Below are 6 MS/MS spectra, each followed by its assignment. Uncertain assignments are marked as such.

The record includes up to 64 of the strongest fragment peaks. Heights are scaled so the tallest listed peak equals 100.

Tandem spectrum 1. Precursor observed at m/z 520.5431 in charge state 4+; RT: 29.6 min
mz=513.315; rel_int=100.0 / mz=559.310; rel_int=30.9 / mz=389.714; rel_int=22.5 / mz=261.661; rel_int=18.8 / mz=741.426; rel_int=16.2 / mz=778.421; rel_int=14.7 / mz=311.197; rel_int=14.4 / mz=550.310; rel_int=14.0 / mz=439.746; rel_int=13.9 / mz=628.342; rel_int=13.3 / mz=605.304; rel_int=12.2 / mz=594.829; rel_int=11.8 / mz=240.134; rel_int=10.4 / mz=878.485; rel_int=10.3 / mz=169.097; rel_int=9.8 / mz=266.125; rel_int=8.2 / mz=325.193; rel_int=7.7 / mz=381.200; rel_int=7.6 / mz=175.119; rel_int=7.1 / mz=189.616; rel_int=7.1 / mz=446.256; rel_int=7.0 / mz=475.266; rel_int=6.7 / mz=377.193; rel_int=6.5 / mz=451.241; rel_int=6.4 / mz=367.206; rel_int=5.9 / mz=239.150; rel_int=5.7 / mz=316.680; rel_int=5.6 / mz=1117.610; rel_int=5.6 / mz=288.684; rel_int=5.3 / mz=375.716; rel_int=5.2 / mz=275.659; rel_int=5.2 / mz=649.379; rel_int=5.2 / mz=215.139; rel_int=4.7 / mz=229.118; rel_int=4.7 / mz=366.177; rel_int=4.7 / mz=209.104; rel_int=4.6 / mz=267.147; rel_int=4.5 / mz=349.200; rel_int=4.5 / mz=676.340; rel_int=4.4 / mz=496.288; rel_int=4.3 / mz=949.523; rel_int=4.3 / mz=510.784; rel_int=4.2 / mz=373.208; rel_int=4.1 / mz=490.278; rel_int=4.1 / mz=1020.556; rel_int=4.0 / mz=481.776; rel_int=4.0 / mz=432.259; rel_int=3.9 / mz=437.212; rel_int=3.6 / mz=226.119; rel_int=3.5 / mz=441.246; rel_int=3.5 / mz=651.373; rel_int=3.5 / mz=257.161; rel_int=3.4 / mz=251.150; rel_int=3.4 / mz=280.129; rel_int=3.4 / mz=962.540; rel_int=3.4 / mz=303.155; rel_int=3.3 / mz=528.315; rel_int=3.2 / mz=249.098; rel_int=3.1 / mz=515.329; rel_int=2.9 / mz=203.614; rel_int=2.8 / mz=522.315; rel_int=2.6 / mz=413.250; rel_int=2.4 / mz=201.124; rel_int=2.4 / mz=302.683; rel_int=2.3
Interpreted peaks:
  175.119 y1+
  513.315 y4+
  257.161 y4++
  628.342 y5+
  741.426 y6+
  878.485 y7+
  439.746 y7++
  949.523 y8+
  475.266 y8++
  1020.556 y9+
  510.784 y9++
  1117.610 y10+
  559.310 y10++
  373.208 y10+++
  594.829 y11++
  651.373 y12++
  266.125 b2+
  451.241 b3+
  550.310 b4+
  275.659 b4++
  649.379 b5+
  325.193 b5++
  778.421 b6+
  389.714 b6++
  446.256 b7++
  962.540 b8+
  481.776 b8++
  496.288 y4-NH3+
  249.098 b2-NH3+
  267.147 b4-NH3++
  316.680 b5-NH3++
  381.200 b6-NH3++
  522.315 a4+
  169.097 int(AP)
  201.124 int(VE-CO)
  209.104 int(AH)
  226.119 int(PQ)
  229.118 int(VE)
  240.134 int(APA)
  251.150 int(HL)
  366.177 int(HLD)
  377.193 int(PAAH)
  413.250 int(QK(cam)V)
  437.212 int(AHLD)
  490.278 int(PAAHL)
  605.304 int(PAAHLD)
Proposed sequence: HQK(cam)VVEIAPAAHLDPQLR
Probability: 80%
Other candidates: (cam)-HQKVVEIAPAAHLDPQLR 5%; anything else 15%

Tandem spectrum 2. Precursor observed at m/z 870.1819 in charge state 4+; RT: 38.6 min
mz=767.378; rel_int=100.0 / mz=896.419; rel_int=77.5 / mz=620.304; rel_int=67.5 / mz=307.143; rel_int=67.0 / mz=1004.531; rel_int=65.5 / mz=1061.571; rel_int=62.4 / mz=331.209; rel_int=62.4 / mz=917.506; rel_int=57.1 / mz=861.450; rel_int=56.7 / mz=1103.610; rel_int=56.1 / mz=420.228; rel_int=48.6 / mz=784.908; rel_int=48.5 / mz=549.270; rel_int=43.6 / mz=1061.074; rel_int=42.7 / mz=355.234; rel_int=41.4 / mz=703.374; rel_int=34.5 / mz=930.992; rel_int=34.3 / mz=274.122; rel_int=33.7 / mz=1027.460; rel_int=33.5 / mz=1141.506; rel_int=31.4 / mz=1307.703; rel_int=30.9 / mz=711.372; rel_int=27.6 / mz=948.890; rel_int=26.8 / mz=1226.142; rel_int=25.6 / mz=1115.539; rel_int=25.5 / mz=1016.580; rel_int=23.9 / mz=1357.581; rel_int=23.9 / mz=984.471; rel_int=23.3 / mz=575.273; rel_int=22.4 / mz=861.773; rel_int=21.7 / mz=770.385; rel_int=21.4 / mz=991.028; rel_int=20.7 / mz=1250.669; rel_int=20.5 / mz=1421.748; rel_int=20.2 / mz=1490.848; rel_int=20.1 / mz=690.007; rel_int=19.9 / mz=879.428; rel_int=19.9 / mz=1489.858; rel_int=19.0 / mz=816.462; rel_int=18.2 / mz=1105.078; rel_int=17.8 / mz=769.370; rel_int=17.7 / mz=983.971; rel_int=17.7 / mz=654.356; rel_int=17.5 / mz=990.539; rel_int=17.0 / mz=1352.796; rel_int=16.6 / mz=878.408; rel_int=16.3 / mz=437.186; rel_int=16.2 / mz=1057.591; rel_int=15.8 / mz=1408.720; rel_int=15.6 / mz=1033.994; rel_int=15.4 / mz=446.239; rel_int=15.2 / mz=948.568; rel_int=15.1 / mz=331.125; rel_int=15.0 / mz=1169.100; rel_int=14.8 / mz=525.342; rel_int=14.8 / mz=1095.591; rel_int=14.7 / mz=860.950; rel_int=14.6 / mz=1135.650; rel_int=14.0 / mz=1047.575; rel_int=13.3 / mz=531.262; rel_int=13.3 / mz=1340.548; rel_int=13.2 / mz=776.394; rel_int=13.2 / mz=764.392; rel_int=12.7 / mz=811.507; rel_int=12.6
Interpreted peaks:
  307.143 y2+
  420.228 y3+
  549.270 y4+
  620.304 y5+
  767.378 y6+
  896.419 y7+
  1027.460 y8+
  1141.506 y9+
  1357.581 y11+
  355.234 b3+
  525.342 b5+
  811.507 b7+
  1352.796 b13+
  1489.858 b14+
  930.992 b18++
  1004.531 b19++
  1061.074 b20++
  1169.100 b22++
  1226.142 b23++
  861.450 b24+++
  531.262 y4-H2O+
  878.408 y7-H2O+
  1340.548 y11-NH3+
  1095.591 b21-H2O++
  274.122 int(LC(cam))
  331.125 int(SEN)
  1061.571 b20++ 13C
Proposed sequence: IIQVAK(cam)TSAAQAIHPGC(cam)GFLSENMEFAELC(cam)K
Probability: 70%
Other candidates: anything else 30%

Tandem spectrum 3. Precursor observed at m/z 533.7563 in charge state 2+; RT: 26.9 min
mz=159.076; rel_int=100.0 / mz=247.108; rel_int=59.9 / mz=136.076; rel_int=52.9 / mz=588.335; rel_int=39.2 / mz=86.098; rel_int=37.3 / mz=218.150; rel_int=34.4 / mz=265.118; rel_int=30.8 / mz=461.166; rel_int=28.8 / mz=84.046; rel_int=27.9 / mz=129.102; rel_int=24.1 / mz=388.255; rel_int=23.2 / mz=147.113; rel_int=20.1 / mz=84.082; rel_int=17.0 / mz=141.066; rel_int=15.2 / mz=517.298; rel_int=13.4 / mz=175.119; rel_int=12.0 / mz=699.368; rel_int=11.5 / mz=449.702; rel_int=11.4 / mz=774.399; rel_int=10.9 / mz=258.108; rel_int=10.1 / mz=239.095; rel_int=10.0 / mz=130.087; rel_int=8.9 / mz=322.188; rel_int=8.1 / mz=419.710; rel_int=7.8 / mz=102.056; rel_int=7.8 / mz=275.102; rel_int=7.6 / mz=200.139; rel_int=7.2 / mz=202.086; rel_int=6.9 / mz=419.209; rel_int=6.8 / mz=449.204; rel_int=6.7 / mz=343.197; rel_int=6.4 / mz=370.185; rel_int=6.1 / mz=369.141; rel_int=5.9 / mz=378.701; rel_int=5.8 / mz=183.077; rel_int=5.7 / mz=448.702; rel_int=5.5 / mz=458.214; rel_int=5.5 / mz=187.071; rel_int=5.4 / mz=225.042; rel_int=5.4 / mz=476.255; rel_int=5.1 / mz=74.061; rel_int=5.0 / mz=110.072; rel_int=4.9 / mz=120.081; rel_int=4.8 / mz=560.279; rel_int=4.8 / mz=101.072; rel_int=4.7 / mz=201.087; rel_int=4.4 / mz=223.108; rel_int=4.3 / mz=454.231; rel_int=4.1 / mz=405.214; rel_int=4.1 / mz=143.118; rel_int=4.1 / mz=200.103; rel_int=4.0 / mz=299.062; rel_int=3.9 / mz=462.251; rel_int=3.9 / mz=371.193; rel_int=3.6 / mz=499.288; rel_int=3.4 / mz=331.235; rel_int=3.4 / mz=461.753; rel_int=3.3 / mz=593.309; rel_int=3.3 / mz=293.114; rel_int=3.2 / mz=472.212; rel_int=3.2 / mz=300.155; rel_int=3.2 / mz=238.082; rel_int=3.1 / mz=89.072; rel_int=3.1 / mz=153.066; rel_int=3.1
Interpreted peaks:
  147.113 y1+
  218.150 y2+
  331.235 y3+
  388.255 y4+
  517.298 y5+
  588.335 y6+
  774.399 y7+
  293.114 b2+
  129.102 y1-H2O+
  130.087 y1-NH3+
  200.139 y2-H2O+
  499.288 y5-H2O+
  378.701 y7-H2O++
  275.102 b2-H2O+
  461.166 b3-H2O+
  102.056 a1+
  265.118 a2+
  159.076 int(EG-CO)
  183.077 int(AE-H2O)
  187.071 int(EG)
  201.087 int(AE)
  258.108 int(E(cam)A)
  300.155 int(EGI)
  371.193 int(AEGI)
  84.046 imm. E-H2O
  84.082 imm. K-NH3
  86.098 imm. L/I
  136.076 imm. Y
Proposed sequence: EYE(cam)AEGIAK
Probability: 75%
Other candidates: anything else 25%

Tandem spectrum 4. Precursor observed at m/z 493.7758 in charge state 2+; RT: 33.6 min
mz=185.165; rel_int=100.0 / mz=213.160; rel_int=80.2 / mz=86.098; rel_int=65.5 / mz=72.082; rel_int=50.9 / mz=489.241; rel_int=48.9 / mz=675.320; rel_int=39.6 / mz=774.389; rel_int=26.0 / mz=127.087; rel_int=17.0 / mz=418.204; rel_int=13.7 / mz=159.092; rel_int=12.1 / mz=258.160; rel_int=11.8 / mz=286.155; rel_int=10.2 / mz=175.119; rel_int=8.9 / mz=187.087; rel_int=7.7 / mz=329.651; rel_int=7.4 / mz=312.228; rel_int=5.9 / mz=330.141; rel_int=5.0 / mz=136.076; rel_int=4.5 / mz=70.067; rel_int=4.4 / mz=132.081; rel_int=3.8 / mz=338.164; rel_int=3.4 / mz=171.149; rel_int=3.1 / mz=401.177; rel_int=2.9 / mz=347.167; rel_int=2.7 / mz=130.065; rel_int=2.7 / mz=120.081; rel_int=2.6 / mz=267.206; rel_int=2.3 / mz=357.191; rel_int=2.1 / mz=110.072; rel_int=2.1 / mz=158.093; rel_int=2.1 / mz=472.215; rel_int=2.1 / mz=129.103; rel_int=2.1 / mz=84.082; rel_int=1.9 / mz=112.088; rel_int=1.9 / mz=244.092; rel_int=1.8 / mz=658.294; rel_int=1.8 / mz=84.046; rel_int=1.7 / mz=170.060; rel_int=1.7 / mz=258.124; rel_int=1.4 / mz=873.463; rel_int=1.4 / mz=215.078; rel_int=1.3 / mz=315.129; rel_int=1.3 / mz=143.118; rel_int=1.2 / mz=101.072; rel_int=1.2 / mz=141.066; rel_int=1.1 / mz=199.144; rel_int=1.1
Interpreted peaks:
  175.119 y1+
  347.167 y2+
  418.204 y3+
  489.241 y4+
  675.320 y5+
  338.164 y5++
  774.389 y6+
  873.463 y7+
  213.160 b2+
  312.228 b3+
  158.093 y1-NH3+
  330.141 y2-NH3+
  401.177 y3-NH3+
  472.215 y4-NH3+
  658.294 y5-NH3+
  329.651 y5-NH3++
  185.165 a2+
  171.149 int(VV-CO)
  199.144 int(VV)
  244.092 int(AD(cam))
  258.124 int(WA)
  258.160 int(VW-CO)
  286.155 int(VW)
  315.129 int(AAD(cam))
  357.191 int(VWA)
  72.082 imm. V
  86.098 imm. L/I
  112.088 imm. R-NH3
  159.092 imm. W
Proposed sequence: LVVWAAD(cam)R
Probability: 90%

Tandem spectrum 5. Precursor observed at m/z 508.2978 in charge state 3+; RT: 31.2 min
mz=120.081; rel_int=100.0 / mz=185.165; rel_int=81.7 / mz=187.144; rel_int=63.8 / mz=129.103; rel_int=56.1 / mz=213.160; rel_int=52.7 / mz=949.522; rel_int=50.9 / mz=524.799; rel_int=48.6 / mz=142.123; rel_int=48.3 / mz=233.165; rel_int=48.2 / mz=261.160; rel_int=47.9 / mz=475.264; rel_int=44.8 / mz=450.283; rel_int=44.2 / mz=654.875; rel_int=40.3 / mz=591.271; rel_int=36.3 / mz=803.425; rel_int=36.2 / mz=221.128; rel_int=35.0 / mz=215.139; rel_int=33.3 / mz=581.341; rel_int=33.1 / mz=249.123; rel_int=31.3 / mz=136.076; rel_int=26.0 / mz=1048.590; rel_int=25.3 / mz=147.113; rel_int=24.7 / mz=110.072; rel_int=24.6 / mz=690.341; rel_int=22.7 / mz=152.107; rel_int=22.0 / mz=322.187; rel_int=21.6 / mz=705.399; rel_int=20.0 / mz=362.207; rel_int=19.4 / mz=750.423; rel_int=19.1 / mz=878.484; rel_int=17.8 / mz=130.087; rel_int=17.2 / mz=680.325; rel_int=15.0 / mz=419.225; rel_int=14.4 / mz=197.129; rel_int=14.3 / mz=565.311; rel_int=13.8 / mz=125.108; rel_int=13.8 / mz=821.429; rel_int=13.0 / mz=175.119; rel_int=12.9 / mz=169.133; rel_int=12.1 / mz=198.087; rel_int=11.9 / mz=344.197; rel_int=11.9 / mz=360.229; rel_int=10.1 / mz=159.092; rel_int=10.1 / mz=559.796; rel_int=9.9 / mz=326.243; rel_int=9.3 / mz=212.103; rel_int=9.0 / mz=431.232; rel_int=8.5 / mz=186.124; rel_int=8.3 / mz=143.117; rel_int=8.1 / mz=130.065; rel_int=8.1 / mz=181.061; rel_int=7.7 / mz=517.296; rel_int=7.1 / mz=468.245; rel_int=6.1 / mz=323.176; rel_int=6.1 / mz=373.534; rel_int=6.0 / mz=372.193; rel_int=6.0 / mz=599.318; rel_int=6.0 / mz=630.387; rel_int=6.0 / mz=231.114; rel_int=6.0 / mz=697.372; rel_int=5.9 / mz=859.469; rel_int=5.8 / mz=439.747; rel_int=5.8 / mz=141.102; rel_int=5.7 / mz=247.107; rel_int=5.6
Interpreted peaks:
  147.113 y1+
  450.283 y3+
  565.311 y4+
  750.423 y5+
  878.484 y6+
  439.747 y6++
  949.522 y7+
  475.264 y7++
  1048.590 y8+
  524.799 y8++
  581.341 y9++
  654.875 y10++
  705.399 y11++
  215.139 b2+
  362.207 b3+
  129.103 y1-H2O+
  130.087 y1-NH3+
  431.232 y6-NH3++
  197.129 b2-H2O+
  344.197 b3-H2O+
  187.144 a2+
  185.165 int(LV-CO)
  213.160 int(LV)
  221.128 int(TF-CO)
  231.114 int(TF-H2O)
  233.165 int(FL-CO)
  249.123 int(TF)
  261.160 int(FL)
  360.229 int(FLV)
  120.081 imm. F
Proposed sequence: LTFLVAQK(cam)DFRK
Probability: 75%
Other candidates: anything else 25%

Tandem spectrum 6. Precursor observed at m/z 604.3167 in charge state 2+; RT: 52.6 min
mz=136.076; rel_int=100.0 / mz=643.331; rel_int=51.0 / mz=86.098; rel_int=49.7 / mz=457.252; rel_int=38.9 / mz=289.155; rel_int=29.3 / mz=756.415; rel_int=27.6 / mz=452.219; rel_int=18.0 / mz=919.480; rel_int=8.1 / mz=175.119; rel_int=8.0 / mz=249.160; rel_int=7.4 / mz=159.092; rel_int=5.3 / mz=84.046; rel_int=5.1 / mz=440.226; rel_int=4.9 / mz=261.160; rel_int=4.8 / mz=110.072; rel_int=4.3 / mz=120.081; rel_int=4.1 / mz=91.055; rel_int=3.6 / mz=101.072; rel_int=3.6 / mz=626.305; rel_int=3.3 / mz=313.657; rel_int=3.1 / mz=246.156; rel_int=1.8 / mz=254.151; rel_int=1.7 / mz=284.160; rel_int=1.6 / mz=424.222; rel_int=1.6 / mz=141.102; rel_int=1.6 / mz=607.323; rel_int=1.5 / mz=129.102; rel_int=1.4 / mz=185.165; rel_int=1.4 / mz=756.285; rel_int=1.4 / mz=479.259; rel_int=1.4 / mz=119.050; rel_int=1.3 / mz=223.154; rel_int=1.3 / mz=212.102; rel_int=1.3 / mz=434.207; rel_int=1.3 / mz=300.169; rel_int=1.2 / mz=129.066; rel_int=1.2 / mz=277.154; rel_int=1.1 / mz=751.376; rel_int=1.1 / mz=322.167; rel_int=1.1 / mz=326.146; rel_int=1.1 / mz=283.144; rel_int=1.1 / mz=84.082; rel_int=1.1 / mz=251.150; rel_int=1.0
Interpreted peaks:
  175.119 y1+
  246.156 y2+
  457.252 y4+
  643.331 y5+
  322.167 y5++
  756.415 y6+
  919.480 y7+
  289.155 b2+
  452.219 b3+
  751.376 b5+
  440.226 y4-NH3+
  626.305 y5-NH3+
  313.657 y5-NH3++
  434.207 b3-H2O+
  261.160 a2+
  424.222 a3+
  212.102 int(PN)
  249.160 int(LY-CO)
  277.154 int(LY)
  300.169 int(IW)
  86.098 imm. L/I
  120.081 imm. F
  136.076 imm. Y
  159.092 imm. W
Proposed sequence: (fo)-FLYIWPNAR
Probability: 85%
Other candidates: anything else 15%

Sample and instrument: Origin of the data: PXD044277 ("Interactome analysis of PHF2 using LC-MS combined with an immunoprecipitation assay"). Taxonomy: Homo sapiens. Sample conditions: strain: HepG2; material: cells; genotype: overexpression of Flag/SBP-tagged PHF2; extract: streptavidin affinity pull-down; treatment: bait: Flag/SBP-PHF2. The protease used was trypsin. The instrument was Q Exactive, and the fragmentation method was HCD.